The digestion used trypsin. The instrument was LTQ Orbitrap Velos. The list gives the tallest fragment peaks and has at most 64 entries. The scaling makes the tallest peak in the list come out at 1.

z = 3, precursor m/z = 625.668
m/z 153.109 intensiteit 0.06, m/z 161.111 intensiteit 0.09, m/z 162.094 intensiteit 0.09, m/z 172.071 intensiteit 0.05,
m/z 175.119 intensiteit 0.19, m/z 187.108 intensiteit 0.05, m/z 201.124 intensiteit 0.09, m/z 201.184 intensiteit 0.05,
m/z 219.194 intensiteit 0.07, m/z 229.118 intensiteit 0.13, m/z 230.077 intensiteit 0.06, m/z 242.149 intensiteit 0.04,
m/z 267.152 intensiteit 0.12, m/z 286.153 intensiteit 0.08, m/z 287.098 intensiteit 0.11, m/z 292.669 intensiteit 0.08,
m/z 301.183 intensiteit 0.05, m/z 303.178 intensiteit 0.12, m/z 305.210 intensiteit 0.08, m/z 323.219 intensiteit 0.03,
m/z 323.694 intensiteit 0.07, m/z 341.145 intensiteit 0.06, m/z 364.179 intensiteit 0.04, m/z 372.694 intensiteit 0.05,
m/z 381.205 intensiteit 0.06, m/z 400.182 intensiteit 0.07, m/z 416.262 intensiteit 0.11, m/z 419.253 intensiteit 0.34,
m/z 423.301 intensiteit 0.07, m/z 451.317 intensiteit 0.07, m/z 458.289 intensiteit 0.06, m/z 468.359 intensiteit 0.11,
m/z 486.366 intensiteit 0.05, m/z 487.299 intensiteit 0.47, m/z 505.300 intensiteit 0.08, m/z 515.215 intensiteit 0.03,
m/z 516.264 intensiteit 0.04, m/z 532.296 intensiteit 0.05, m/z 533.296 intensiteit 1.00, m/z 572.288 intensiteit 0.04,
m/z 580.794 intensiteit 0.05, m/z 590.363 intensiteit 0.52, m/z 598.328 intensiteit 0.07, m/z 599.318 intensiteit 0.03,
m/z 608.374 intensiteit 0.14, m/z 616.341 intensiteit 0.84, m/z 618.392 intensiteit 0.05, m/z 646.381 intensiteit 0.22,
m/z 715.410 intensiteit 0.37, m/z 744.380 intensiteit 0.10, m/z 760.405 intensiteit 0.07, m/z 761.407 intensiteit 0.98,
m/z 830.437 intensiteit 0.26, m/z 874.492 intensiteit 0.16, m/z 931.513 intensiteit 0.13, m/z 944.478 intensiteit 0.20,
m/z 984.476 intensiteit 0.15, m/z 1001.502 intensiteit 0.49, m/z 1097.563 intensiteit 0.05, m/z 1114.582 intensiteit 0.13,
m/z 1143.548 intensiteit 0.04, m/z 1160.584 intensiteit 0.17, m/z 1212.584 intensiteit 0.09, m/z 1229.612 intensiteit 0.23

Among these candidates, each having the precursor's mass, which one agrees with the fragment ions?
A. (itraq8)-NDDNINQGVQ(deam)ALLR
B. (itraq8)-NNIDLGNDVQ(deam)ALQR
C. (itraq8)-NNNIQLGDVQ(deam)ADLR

B
Compare the matched b and y ions: 3 for A, 18 for B and 3 for C.

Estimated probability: 0.99
Peak identities:
- internal GN, 172.071
- y1, 175.119
- internal ID-CO, 201.124
- internal ID, 229.118
- internal ND, 230.077
- internal LQ, 242.149
- y2-NH3, 286.153
- internal GND, 287.098
- y2, 303.178
- cleaved tag, 305.210
- internal DLGN, 400.182
- y3, 416.262
- b1, 419.253
- y4, 487.299
- a2, 505.300
- b2, 533.296
- y5-NH3, 599.318
- y5, 616.341
- a3, 618.392
- b3, 646.381
- y6, 715.410
- b4-NH3, 744.380
- b4, 761.407
- y7, 830.437
- b5, 874.492
- b6, 931.513
- y8, 944.478
- y9-NH3, 984.476
- y9, 1001.502
- y10-NH3, 1097.563
- y10, 1114.582
- b8-NH3, 1143.548
- b8, 1160.584
- y11-NH3, 1212.584
- y11, 1229.612